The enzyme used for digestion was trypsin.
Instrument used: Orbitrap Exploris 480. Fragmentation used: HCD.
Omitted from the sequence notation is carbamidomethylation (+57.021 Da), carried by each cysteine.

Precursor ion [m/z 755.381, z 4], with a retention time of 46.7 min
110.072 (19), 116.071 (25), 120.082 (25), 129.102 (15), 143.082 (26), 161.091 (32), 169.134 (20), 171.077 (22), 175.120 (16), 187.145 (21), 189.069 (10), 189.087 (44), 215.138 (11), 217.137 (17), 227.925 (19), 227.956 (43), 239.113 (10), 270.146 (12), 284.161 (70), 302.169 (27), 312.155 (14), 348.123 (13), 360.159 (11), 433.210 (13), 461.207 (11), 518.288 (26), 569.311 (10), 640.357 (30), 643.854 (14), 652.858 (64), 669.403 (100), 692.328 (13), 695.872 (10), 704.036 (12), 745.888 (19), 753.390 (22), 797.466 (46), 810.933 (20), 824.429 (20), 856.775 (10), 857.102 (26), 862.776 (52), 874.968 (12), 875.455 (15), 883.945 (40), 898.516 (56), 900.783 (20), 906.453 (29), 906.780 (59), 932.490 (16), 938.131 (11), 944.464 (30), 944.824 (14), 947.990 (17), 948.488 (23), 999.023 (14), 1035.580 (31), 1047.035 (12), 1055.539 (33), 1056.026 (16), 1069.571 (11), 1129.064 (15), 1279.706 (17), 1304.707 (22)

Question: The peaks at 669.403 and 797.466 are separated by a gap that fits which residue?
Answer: The residue mass of glutamine (Q) is 128.059, which matches the gap of 128.063.

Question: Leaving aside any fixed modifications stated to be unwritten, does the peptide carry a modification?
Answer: The answer is no.

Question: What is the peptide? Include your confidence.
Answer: STLMDTLFNTKFEGEPATHTQPGVQLR
How sure: 0.99

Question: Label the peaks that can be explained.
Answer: 669.403: y6; 284.161: b3-H2O; 652.858: y12 2+; 906.780: y24 3+ iso1; 898.516: y8; 862.776: y23 3+; 797.466: y7; 189.087: b2; 883.945: y16 2+; 1055.539: y19 2+; 161.091: a2; 1035.580: y9; 906.453: y24 3+; 302.169: b3; 518.288: y9 2+; 120.082: imm F; 948.488: y17 2+ iso1; 171.077: b2-H2O; 1304.707: y12; 187.145: int(TL-CO); 824.429: y22 3+; 745.888: y14 2+; 110.072: imm H; 947.990: y17 2+; 175.120: y1; 1129.064: y20 2+; 643.854: y12-H2O 2+; 348.123: int(MDT); 433.210: b4; 1047.035: y19-NH3 2+; 270.146: int(PAT); 704.036: y19 3+; 360.159: int(LMD); 215.138: int(TL); 461.207: int(TLMD); 239.113: int(TH)

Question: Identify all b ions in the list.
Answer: b2, b3 and b4.

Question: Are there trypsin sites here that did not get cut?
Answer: No cut occurred after K11, so the count is 1.

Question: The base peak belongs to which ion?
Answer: What appears at m/z 669.403 is y6, namely the last 6 residues (PGVQLR), charge 1+.

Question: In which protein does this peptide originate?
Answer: Septin (GW7_07402, G5BU71, Heterocephalus glaber), residues 104 to 130 (not unique: other genes encoding it, 1).